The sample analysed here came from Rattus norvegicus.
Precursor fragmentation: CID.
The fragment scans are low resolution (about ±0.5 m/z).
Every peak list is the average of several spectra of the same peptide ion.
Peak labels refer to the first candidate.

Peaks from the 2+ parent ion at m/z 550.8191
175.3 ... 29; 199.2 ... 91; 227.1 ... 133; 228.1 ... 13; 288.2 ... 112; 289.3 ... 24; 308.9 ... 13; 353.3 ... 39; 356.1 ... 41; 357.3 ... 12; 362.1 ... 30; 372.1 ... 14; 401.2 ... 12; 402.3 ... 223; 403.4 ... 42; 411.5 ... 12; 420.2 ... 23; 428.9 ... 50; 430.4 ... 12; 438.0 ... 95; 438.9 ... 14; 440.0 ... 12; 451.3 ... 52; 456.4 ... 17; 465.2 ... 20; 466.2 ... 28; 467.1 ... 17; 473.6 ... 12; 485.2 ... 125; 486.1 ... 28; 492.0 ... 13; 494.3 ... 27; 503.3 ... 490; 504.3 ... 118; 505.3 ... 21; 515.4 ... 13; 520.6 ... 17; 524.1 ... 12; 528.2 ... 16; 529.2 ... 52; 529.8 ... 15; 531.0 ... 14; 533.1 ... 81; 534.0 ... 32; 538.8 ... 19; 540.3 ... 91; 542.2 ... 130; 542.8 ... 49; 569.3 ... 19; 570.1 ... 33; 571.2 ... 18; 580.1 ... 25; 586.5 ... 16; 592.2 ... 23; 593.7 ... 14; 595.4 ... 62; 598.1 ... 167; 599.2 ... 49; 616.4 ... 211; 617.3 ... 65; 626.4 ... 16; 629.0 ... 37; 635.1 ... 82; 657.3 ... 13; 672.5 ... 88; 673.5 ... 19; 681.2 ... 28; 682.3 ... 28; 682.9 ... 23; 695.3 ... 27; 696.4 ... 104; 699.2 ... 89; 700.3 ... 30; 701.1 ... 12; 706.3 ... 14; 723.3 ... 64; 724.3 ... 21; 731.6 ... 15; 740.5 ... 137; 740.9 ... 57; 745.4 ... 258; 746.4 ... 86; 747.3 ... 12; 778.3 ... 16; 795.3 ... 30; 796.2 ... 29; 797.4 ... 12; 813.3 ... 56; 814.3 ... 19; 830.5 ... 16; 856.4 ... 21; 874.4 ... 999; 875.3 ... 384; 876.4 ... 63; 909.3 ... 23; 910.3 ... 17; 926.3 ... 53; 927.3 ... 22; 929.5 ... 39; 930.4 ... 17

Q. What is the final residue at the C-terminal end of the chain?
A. Arginine (R)

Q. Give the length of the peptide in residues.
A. 9 residues in total.

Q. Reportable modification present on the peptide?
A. None to report.

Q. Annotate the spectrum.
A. 199.2 -> a2; 227.1 -> b2; 288.2 -> y2; 356.1 -> b3; 357.3 -> b3 isotope; 402.3 -> y3; 403.4 -> y3 isotope; 438.0 -> y7^2+; 485.2 -> b4; 486.1 -> b4 isotope; 494.3 -> y8^2+; 503.3 -> y4; 504.3 -> y4 isotope; 616.4 -> y5; 617.3 -> y5 isotope; 745.4 -> y6; 746.4 -> y6 isotope; 795.3 -> b7-18; 813.3 -> b7; 814.3 -> b7 isotope; 856.4 -> y7-18; 874.4 -> y7; 875.3 -> y7 isotope

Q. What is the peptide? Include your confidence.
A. LIEEITNIR [high, 99%]

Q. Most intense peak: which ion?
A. The ion y7 gives the peak at m/z 874.4; it corresponds to the last 7 residues (EEITNIR), charge 1+.

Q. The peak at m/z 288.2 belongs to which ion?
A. m/z 288.2 is due to y2, that is, the last 2 residues (IR), charge 1+.

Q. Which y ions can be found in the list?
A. y2, y3, y4, y5, y6, y7 and y8.